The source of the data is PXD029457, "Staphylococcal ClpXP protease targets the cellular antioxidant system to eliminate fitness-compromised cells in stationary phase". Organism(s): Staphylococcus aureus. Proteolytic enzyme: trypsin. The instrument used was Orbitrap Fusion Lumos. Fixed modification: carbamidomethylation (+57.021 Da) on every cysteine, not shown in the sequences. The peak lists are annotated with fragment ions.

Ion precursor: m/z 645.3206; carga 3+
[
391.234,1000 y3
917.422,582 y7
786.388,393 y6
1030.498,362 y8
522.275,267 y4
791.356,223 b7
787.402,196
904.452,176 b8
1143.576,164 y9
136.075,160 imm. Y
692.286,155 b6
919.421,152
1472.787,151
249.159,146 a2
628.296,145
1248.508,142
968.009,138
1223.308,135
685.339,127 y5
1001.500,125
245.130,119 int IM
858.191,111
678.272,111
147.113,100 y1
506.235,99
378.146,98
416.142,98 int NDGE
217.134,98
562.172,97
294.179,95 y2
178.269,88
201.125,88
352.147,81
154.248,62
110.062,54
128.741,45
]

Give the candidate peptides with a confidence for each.
IYNDGEVIIMTYMPFK [confident]